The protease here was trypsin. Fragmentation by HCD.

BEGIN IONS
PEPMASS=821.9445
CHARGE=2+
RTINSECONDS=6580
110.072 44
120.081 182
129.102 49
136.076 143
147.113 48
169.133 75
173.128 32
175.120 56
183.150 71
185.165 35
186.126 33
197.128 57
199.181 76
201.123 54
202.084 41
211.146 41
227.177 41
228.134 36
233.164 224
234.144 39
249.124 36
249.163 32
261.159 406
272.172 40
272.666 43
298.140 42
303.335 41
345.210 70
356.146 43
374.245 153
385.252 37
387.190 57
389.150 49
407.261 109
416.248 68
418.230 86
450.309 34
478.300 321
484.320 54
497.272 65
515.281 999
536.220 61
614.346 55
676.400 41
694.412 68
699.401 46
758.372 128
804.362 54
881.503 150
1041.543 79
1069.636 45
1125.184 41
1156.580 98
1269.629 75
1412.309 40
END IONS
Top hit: IFLIDC[Carbamidomethyl]PGIVPPSSK
Probability: 0.99
PTMs: carbamidomethylation on C6; Calculated monoisotopic mass: 1641.8800 Da; Error: -3.4 ppm; Explained intensity: 61%; Bond coverage: 10 of 14; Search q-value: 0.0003; Organism: Candida albicans; Measured neutral mass: 1641.874 Da
Marked peaks:
* 120.081 = F immonium
* 129.102 = y1-H2O
* 147.113 = y1
* 169.133 = int(VP-CO)
* 197.128 = int(VP)
* 199.181 = int(LI-CO)
* 227.177 = int(LI)
* 233.164 = a2
* 234.144 = y2
* 261.159 = b2
* 374.245 = b3
* 389.150 = int(IDC[Carbamidomethyl])
* 407.261 = int(IVPP)
* 418.230 = y4
* 497.272 = y5-H2O
* 515.281 = y5
* 614.346 = y6
* 881.503 = y9
* 1041.543 = y10
* 1156.580 = y11
* 1269.629 = y12